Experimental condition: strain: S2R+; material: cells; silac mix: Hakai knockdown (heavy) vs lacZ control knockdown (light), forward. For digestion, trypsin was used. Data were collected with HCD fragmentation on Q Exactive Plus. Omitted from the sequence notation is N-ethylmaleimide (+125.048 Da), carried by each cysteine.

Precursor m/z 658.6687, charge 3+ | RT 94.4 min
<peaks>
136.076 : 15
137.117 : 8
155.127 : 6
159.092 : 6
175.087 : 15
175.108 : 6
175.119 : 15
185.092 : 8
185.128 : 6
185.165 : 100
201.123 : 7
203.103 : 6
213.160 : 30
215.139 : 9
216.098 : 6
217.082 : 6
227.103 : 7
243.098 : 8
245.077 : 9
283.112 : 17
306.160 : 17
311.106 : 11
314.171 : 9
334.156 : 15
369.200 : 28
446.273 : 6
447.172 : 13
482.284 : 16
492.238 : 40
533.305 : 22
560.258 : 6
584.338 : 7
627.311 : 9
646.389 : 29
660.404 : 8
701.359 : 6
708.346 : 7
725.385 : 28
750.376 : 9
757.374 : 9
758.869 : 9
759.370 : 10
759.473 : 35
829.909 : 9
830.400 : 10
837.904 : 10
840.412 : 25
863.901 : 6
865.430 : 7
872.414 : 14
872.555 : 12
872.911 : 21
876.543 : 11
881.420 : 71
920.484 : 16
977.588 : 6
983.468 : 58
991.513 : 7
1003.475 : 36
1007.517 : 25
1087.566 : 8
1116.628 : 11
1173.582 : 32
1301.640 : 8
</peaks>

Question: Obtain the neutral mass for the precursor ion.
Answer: Mass (neutral) 1972.984 Da, computed as (m/z − 1.00728) × 3.

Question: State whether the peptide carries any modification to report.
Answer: No.

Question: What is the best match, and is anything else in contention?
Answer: VISGTTNQGLYDGWLGHR
How sure: 0.99

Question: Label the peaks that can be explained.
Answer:
136.076  Y immonium
159.092  W immonium
175.108  TT-CO internal
175.119  y1
185.092  TT-H2O internal
185.165  a2
201.123  IS internal
203.103  TT internal
213.160  b2
216.098  TN internal
369.200  y3
482.284  y4
708.346  y12++
725.385  y6
758.869  y13++
759.370  y13++ isotope
837.904  y15++
840.412  y7
872.414  y16-H2O++
872.911  y16-NH3++
881.420  y16++
1003.475  y8
1173.582  y10
1301.640  y11